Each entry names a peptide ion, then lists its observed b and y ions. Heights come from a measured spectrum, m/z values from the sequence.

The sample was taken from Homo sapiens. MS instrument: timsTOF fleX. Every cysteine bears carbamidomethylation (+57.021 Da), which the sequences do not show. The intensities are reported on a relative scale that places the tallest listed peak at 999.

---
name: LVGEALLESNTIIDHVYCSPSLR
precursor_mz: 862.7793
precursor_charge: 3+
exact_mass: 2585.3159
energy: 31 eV
mz: [270.181, 399.224, 470.261, 583.345, 673.830, 696.429, 825.472, 881.433, 945.954, 1002.496, 1059.038, 1094.557, 1127.594, 1187.589, 1240.678]
y: [726, 622, 462, 659, 584, 999, 349, 980, 659, 603, 584, 886, 85, 688, 659]
ion: ["b3", "b4", "b5", "b6", "y11²⁺", "b7", "b8", "y15²⁺", "y16²⁺", "y17²⁺", "y18²⁺", "y19²⁺", "b11", "y21²⁺", "b12"]

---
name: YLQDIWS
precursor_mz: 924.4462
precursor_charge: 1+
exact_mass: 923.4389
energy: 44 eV
mz: [292.129, 405.213, 520.240, 633.324, 761.383]
y: [961, 999, 721, 569, 303]
ion: ["y2", "y3", "y4", "b5", "y6"]

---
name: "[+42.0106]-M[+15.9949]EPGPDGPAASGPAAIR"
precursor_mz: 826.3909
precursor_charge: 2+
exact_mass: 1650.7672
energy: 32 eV
mz: [288.203, 319.096, 416.149, 584.352, 671.383, 742.271, 742.421, 967.532, 981.398, 1179.612, 1333.686, 1477.663]
y: [595, 749, 738, 416, 999, 928, 535, 428, 606, 131, 357, 297]
ion: ["y2", "b2", "b3", "y6", "y7", "b7", "y8", "y11", "b10", "y13", "y15", "b16"]

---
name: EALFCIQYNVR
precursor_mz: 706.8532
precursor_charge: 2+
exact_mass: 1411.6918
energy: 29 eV
mz: [314.171, 388.230, 461.239, 551.294, 621.270, 679.352, 734.354, 792.436, 862.413, 952.467, 1099.535, 1238.587]
y: [348, 329, 797, 322, 386, 999, 379, 341, 240, 721, 790, 310]
ion: ["b3", "y3", "b4", "y4", "b5", "y5", "b6", "y6", "b7", "y7", "y8", "b10"]

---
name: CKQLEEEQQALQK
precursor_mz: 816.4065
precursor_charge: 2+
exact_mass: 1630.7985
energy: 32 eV
mz: [459.293, 659.318, 715.410, 788.361, 973.495, 1215.622, 1244.558, 1343.680]
y: [999, 943, 791, 305, 999, 347, 708, 791]
ion: ["y4", "b5", "y6", "b6", "y8", "y10", "b10", "y11"]

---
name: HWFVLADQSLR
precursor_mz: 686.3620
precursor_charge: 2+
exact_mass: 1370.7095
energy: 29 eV
mz: [324.146, 471.214, 503.294, 570.282, 618.321, 683.366, 689.358, 754.404, 802.442, 869.430, 901.510, 1048.579, 1234.658]
y: [110, 804, 987, 646, 560, 938, 999, 524, 950, 609, 743, 743, 134]
ion: ["b2", "b3", "y4", "b4", "y5", "b5", "y6", "b6", "y7", "b7", "y8", "y9", "y10"]

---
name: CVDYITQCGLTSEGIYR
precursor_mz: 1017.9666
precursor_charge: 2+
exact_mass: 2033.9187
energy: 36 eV
mz: [508.288, 538.197, 651.281, 724.362, 752.328, 880.387, 1283.605]
y: [724, 999, 275, 560, 805, 336, 459]
ion: ["y4", "b4", "b5", "y6", "b6", "b7", "y11"]

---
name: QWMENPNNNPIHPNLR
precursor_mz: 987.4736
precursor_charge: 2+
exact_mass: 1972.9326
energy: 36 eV
mz: [499.299, 575.228, 636.358, 689.271, 749.442, 846.494, 1188.623, 1285.676, 1338.590, 1475.648]
y: [746, 417, 362, 571, 110, 999, 351, 110, 351, 867]
ion: ["y4", "b4", "y5", "b5", "y6", "y7", "y10", "y11", "b11", "b12"]

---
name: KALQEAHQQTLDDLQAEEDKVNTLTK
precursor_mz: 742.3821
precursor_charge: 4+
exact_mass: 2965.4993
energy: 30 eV
mz: [402.253, 441.282, 459.766, 517.773, 568.296, 570.325, 576.335, 588.809, 624.328, 624.838, 641.362, 675.404, 682.352, 739.865, 778.421, 796.407, 803.499, 859.926, 860.437, 918.525, 966.992, 1024.998, 1082.511, 1176.611]
y: [999, 178, 604, 782, 565, 387, 627, 767, 387, 573, 527, 349, 767, 589, 279, 697, 465, 457, 697, 976, 387, 906, 163, 77]
ion: ["y7²⁺", "b4", "y8²⁺", "b9²⁺", "b10²⁺", "b5", "y5", "y10²⁺", "y11²⁺", "b11²⁺", "b6", "y6", "b12²⁺", "b13²⁺", "b7", "b14²⁺", "y7", "y15²⁺", "b15²⁺", "y8", "y17²⁺", "b18²⁺", "b19²⁺", "y10"]